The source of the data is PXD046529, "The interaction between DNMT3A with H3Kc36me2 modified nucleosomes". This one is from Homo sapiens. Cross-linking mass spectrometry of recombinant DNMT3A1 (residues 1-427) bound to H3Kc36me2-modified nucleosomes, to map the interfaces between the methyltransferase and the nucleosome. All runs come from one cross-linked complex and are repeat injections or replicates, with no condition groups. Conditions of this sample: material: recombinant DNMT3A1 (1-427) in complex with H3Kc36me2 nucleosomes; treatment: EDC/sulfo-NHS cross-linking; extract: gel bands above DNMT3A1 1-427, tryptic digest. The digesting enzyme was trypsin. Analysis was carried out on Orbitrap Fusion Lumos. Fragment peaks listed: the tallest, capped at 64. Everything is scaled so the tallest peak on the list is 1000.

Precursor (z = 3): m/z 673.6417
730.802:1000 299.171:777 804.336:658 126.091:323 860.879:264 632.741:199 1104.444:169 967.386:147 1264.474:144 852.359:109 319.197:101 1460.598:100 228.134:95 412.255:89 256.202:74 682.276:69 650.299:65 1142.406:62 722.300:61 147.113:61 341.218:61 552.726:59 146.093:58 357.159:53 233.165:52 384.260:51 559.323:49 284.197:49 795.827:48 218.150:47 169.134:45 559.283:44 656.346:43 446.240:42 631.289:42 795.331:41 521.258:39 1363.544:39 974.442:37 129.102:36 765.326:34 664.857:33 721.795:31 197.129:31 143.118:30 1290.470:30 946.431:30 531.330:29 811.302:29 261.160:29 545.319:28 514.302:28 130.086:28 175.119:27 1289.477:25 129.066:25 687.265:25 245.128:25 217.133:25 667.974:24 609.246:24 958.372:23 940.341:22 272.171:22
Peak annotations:
  147.113 y1
  218.150 y2
  319.197 y3
  521.258 y5
  650.299 y6
  765.326 y7
  852.359 y8
  967.386 y9
  1104.444 y10
  552.726 y10++
  1264.474 y11
  632.741 y11++
  1363.544 y12
  682.276 y12++
  1460.598 y13
  730.802 y13++
  804.336 y14++
  860.879 y15++
  974.442 y17++
  129.066 b2
  299.171 b3
  412.255 b4
  559.323 b5
  129.102 y1-H2O
  130.086 y1-NH3
  721.795 y13-H2O++
  795.331 y14-H2O++
  795.827 y14-NH3++
  384.260 a4
  531.330 a5
  169.134 int(PV-CO)
  197.129 int(PV)
  217.133 int(FP-CO)
  228.134 int(GK(ac))
  233.165 int(LF-CO)
  245.128 int(FP)
  256.202 int(K(ac)L-CO)
  261.160 int(LF)
  284.197 int(K(ac)L)
  341.218 int(GK(ac)L)
  357.159 int(PVC(cam))
  609.246 int(PVC(cam)HD)
  126.091 imm K(ac)-NH3
  143.118 imm K(ac)
Candidate: AGK(ac)LFPVC(cam)HDSDESDTAK [90%]
Modifications: acetylation on K3 and carbamidomethylation on C8 | Formula: C85H131N23O32S | Precursor error: -0.9 ppm | Matched intensity: 89% | Bonds covered: 16 of 17 | Protein's organism: Homo sapiens | Precursor neutral mass: 2017.903 Da